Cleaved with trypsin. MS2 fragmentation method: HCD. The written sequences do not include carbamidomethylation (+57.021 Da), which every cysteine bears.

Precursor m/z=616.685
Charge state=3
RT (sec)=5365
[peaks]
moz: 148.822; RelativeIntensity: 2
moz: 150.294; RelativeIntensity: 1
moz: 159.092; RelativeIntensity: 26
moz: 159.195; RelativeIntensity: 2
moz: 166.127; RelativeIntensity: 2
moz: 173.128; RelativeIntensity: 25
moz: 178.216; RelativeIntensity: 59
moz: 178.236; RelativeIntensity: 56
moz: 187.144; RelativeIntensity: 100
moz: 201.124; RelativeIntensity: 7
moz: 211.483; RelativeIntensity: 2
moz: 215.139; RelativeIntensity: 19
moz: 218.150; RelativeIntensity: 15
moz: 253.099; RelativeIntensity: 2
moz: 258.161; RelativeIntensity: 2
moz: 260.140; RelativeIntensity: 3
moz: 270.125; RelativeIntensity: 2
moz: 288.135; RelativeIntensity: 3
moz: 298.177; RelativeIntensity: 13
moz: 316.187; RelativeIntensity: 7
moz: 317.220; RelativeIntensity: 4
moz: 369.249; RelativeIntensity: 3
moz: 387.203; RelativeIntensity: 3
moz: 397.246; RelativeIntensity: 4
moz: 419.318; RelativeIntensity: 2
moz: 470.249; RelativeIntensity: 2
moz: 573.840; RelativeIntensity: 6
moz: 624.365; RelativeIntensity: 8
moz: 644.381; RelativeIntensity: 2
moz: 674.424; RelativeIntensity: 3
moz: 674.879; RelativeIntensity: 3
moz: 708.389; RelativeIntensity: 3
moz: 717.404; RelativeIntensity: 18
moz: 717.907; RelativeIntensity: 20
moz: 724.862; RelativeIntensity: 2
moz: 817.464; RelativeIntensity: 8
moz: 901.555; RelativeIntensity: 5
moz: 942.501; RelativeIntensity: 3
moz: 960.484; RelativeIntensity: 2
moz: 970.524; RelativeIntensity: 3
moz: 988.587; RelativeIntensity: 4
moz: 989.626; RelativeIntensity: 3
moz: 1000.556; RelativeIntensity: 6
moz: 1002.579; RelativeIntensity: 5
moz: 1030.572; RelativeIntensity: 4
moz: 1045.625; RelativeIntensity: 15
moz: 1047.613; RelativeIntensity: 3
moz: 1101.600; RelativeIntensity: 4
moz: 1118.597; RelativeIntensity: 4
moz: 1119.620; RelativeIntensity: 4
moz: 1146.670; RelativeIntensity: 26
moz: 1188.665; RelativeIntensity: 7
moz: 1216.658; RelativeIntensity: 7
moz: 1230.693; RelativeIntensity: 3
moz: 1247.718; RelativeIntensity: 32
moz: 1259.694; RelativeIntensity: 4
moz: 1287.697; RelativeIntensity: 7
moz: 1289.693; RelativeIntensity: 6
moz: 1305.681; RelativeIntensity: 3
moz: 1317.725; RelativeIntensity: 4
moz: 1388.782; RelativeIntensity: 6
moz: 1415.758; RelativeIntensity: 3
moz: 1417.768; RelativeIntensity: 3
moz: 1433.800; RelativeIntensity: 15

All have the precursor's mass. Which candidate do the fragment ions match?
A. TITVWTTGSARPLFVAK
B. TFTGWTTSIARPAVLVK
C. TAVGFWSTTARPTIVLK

TITVWTTGSARPLFVAK, option A.

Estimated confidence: firm
Ions assigned: Imm-W at 159.09, a2+ at 187.14, y2-NH3+ at 201.12, b2+ at 215.14, y2+ at 218.15, internal WT-CO at 260.14, internal WT-H2O at 270.13, internal WT at 288.14, b3-H2O+ at 298.18, b3+ at 316.19, y3+ at 317.22, internal TVW at 387.20, b4-H2O+ at 397.25, y11++ at 573.84, y12++ at 624.37, y6+ at 674.42, y13-H2O++ at 708.39, y13++ at 717.40, y13++ isotope at 717.91, y15++ at 817.46, y8+ at 901.56, y9+ at 988.59, y10+ at 1045.63, y11+ at 1146.67, y12-NH3+ at 1230.69, y12+ at 1247.72, y13-H2O+ at 1415.76, y13+ at 1433.80